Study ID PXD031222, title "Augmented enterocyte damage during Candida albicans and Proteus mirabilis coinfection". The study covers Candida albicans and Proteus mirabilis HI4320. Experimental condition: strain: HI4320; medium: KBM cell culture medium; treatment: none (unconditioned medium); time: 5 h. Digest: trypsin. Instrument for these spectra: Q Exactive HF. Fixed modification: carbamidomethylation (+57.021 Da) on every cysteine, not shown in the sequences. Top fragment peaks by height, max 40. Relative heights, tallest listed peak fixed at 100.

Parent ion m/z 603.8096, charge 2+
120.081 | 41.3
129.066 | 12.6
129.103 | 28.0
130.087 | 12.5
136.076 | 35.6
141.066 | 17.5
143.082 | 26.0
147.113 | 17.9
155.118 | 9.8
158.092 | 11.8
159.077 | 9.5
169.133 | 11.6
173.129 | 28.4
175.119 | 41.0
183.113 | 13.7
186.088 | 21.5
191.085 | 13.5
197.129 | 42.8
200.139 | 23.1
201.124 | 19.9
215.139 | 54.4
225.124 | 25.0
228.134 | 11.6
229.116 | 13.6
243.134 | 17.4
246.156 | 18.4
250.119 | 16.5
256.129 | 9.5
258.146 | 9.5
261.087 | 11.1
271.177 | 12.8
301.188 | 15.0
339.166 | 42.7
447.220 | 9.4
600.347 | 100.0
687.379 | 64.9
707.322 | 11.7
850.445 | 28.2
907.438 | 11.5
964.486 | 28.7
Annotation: 175.119 is y1+, 246.156 is y2+, 600.347 is y6+, 687.379 is y7+, 850.445 is y8+, 964.486 is y9+, 243.134 is b2+, 158.092 is y1-NH3+, 225.124 is b2-H2O+, 339.166 is b3-H2O+, 215.139 is a2+, 141.066 is internal SA-H2O, 159.077 is internal SA, 200.139 is internal LN-CO, 228.134 is internal LN, 256.129 is internal PSA, 258.146 is internal SAV, 136.076 is imm Y
Putative peptide: ELNYSPSAVAR 99%
Precursor mass error: +0.5 ppm
Intensity explained: 58%
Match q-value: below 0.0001
Measured neutral mass: 1205.605 Da
Order not shown by the fragments: E1-L2, P6-V9